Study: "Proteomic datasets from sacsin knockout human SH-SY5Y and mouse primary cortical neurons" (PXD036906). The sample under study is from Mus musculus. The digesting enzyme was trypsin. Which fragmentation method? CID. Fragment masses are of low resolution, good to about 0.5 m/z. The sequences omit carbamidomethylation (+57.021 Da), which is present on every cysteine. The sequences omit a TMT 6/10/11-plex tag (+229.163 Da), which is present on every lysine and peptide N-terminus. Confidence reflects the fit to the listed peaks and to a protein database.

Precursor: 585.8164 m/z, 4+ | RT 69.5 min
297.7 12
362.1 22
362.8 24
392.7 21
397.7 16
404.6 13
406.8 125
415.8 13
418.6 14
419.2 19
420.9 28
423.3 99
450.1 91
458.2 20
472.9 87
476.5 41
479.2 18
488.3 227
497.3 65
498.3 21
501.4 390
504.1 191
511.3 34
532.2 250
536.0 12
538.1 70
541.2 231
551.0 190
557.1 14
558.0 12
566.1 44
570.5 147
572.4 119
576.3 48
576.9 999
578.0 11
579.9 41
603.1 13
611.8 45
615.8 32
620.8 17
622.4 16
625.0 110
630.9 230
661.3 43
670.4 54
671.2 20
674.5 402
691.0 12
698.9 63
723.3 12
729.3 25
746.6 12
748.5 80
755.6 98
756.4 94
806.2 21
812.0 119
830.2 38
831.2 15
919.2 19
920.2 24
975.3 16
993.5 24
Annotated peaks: y5(2+) at 423.3 | y10(3+) at 450.1 | b2 at 458.2 | y6(2+) at 472.9 | y7(2+) at 501.4 | b8(2+) at 541.2 | y8(2+) at 551.0 | y3 at 570.5 | b9-H2O(2+) at 611.8 | y9(2+) at 630.9 | b10(2+) at 670.4 | y10(2+) at 674.5 | b11(2+) at 698.9 | b5 at 729.3 | b12(2+) at 748.5 | b7 at 993.5
Sequence: IDLGTTYSCVGVFQHGK
Confidence: near certain, 99%
Other contenders: none found
Calculated monoisotopic mass: 2339.2349 Da
Precursor error: +0.7 ppm
Cleavages seen: 9 of 16
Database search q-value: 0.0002
Specificity: one end was not made by the enzyme
Order taken from the database: I1-D2, L3-T5, T6-Y7, F13-Q14, H15-K17